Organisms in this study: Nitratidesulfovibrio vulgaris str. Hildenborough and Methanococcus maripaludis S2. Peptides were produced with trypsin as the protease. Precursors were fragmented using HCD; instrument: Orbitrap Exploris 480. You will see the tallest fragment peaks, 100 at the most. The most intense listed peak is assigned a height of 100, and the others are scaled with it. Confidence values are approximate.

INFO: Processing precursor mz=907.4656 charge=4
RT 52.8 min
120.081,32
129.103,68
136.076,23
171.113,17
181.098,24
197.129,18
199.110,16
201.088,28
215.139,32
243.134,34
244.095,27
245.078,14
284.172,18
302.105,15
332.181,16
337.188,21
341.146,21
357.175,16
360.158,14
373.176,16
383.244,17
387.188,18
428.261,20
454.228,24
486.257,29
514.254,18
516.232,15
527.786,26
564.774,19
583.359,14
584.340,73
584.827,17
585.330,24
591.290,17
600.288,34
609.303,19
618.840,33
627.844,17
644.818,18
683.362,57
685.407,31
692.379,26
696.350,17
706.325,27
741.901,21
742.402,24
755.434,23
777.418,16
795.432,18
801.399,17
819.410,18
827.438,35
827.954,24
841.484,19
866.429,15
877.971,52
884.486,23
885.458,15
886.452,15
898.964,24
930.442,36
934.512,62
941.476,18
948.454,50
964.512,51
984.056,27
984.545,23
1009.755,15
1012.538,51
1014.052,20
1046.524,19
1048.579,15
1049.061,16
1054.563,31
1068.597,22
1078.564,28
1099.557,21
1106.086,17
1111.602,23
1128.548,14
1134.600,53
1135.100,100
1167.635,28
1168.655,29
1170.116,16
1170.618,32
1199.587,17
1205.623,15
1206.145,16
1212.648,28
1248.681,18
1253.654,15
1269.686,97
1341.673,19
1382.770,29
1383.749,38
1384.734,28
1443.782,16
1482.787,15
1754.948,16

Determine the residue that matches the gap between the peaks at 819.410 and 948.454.
The interval measures 129.044 and matches glutamate (E), residue mass 129.043.

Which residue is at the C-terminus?
Lysine [K].

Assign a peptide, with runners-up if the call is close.
EIKWDFEPTAAAGDEVITGDVIGTVQETASIVHK
Confidence: 99%
Could also be: none

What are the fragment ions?
120.08: F immonium | 129.10: y1-H2O | 171.11: IG internal | 181.10: PT-H2O internal | 199.11: PT internal | 215.14: a2 | 243.13: b2 | 244.10: AGD internal | 245.08: DE internal | 284.17: y2 | 373.18: TGDV internal | 383.24: y3 | 387.19: ITGD internal | 514.25: b8-H2O^2+ | 564.77: b9-H2O^2+ | 583.36: y5 | 600.29: b10-H2O^2+ | 609.30: b10^2+ | 644.82: b11^2+ | 683.36: y13-NH3^2+ | 755.43: y7 | 801.40: b6-H2O | 819.41: b6 | 827.44: y16^2+ | 877.97: y17^2+ | 884.49: y8 | 930.44: b7-H2O | 934.51: y18^2+ | 948.45: b7 | 984.06: y19^2+ | 1012.54: y9 | 1048.58: y20^2+ | 1106.09: y21^2+ | 1111.60: y10 | 1128.55: b9-H2O | 1134.60: y22^2+ | 1135.10: y22^2+ iso1 | 1170.12: y23^2+ | 1170.62: y23^2+ iso1 | 1199.59: b10-H2O | 1205.62: y24^2+ | 1212.65: y11 | 1269.69: y12 | 1341.67: b12-H2O | 1382.77: y13 | 1754.95: y17

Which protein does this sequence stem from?
A-type ATP synthase subunit A (atpA, Q6LYE7, Methanococcus maripaludis), residues 115 to 148.

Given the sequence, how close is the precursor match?
+5.0 ppm, based on a calculated m/z of 907.4611.

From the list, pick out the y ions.
y2, y3, y5, y7, y8, y9, y10, y11, y12, y13, y16, y17, y18, y19, y20, y21, y22, y23 and y24.

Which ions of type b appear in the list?
b2, b6, b7, b10 and b11.